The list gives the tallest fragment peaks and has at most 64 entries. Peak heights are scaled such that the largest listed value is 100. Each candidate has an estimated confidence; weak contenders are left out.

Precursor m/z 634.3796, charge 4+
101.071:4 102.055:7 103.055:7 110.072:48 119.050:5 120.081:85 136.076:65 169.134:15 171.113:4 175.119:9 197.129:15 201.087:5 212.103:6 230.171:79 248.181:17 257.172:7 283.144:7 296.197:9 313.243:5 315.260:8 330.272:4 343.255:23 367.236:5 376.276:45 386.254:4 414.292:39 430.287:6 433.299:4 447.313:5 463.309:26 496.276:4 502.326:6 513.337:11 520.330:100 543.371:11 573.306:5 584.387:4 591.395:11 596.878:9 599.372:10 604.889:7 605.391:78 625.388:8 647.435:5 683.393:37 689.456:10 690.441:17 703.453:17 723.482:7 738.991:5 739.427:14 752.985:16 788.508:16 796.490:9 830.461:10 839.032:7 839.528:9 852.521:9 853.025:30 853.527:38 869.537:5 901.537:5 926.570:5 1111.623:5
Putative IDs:
- [+229.1629]-LAPNNLK[+229.1629]PVVAEFYGSK[+229.1629] (99%)
Modified residues: a TMT 6/10/11-plex tag on the N-terminus, a TMT 6/10/11-plex tag on K7 and a TMT 6/10/11-plex tag on K17 | Calculated mass: 2533.4877 Da | Intensity explained: 75% | Organism: Homo sapiens | Peptide ends: one end was not made by the enzyme
Peak assignments: {"520.330": "y3", "120.081": "F immonium", "230.171": "whole tag", "605.391": "b7++", "136.076": "Y immonium", "376.276": "y1", "414.292": "b2", "853.527": "b12++ M+1", "683.393": "y4", "853.025": "b12++", "463.309": "y2", "343.255": "b1", "703.453": "b9++", "752.985": "b10++", "788.508": "b11++", "197.129": "PV internal", "169.134": "PV-CO internal", "739.427": "b5", "830.461": "y5", "296.197": "PVV internal", "796.490": "PNNLK[+229.1629] internal", "852.521": "b6", "596.878": "b7-NH3++", "315.260": "a1", "625.388": "b4", "102.055": "E immonium", "212.103": "PN internal", "367.236": "PVVA internal", "201.087": "AE internal", "171.113": "VA internal", "496.276": "PVVAE internal"}

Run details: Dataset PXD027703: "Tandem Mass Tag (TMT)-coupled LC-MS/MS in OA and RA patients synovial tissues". Organism of origin: Homo sapiens. The sample: run type: fraction series; material: synovial tissue; mixed groups: rheumatoid arthritis pools and osteoarthritis pools; extract: high pH reversed-phase peptide fraction. Protein cleavage by trypsin. Instrument: Q Exactive (fragmentation by HCD).